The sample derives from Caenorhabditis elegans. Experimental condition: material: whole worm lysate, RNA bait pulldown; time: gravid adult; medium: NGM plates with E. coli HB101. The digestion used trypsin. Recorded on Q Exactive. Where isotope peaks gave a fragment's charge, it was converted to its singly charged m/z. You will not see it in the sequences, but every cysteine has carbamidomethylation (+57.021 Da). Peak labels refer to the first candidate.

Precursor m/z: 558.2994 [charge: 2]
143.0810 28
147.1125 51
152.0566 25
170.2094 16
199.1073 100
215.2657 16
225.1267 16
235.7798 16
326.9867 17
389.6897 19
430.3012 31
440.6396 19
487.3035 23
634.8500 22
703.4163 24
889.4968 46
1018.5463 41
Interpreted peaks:
ion	m/z
y1	147.1125
y4	430.3012
y6	703.4163
y7	889.4968
y8	1018.5463
a2	199.1073
Possible peptides:
1. PEWCIGLIK 99%
Intensity explained: 57% | Backbone bonds with an ion: 5 of 8 | Protein match: WD repeat-containing protein 89 (CELE_T18D3.1, Q22540) | Protein positions: 262-270 | Organism: Caenorhabditis elegans | Specificity: one end was not made by the enzyme